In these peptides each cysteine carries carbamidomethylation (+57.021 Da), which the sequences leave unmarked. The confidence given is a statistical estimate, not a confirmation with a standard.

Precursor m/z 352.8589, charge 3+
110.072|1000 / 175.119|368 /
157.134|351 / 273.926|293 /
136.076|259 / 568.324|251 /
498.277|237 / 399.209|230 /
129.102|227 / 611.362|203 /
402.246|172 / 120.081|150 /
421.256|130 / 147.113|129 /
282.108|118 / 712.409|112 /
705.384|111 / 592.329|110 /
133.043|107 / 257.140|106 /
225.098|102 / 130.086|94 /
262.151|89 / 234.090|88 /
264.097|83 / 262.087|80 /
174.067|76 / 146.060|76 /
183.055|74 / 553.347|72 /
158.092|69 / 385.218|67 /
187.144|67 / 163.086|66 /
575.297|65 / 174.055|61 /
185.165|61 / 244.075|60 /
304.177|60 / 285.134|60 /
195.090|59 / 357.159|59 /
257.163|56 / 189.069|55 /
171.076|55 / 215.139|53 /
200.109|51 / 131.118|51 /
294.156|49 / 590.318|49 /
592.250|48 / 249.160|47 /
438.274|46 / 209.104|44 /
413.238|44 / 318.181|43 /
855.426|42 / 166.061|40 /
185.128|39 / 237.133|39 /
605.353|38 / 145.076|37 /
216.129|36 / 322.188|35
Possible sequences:
1) ALCTLVHSR (confidence 0.99)
Mods: only the fixed ones
Chemical formula: C44H77N15O13S
Bonds covered: 7 of 8
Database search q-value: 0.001
Neutral mass: 1055.555 Da
Order taken from the database: A1-L2
Annotation: y1 at 175.119; y2 at 262.151; y3 at 399.209; y3 2+ at 200.109; y4 at 498.277; y5 at 611.362; y6 at 712.409; b2 at 185.128; y1-NH3 at 158.092; a2 at 157.134; Imm-H at 110.072; Imm-C(cam) at 133.043

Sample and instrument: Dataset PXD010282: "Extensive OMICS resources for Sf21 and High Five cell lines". Organisms in this study: Spodoptera frugiperda and Trichoplusia ni. Conditions of this sample: strain: Sf21; material: cells; extract: tryptic peptides, high pH reversed-phase prefractionated; method: MaxQuant Andromeda peak list, HCD FTMS. The digest was prepared with trypsin. Fragment peaks have been charge-reduced to 1+ wherever their charge could be determined.